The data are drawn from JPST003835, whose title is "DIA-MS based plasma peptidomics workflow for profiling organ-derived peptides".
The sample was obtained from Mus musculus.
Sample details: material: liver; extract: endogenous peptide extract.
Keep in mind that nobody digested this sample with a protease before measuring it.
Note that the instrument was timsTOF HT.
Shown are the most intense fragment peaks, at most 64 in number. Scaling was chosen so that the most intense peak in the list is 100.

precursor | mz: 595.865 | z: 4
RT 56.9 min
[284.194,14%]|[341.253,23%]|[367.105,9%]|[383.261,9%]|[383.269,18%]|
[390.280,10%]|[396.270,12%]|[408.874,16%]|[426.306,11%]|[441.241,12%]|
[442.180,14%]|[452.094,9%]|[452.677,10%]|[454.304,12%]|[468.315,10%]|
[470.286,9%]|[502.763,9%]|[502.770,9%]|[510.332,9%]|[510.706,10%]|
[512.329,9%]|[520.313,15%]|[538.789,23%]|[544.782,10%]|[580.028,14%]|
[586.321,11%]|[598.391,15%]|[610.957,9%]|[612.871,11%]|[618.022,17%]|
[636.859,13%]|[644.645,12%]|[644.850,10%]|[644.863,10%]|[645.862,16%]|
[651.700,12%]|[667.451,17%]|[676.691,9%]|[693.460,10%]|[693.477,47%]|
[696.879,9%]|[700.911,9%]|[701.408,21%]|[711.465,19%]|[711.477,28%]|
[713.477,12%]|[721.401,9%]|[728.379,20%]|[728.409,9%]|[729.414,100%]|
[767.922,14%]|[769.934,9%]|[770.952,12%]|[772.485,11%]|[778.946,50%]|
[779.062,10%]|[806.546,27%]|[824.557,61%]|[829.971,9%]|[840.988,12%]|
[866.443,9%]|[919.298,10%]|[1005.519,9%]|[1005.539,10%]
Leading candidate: AKLLALTLVGLVLALYKNHRSS
How sure: fairly high
Theoretical neutral mass: 2379.4366 Da
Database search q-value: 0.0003
Organism: Mus musculus
Neutral mass: 2379.431 Da
Residues the ladder does not order: A1-L4, A5-T7, L11-A14, L15-Y16, K17-S22
Fragment ions:
426.306 → b4+
502.770 → y8++
586.321 → y10-NH3++
693.460 → b7-H2O+
700.911 → y12++
711.477 → b7+
728.379 → y6+
729.414 → y13++
769.934 → y14-H2O++
778.946 → y14++
806.546 → b8-H2O+
824.557 → b8+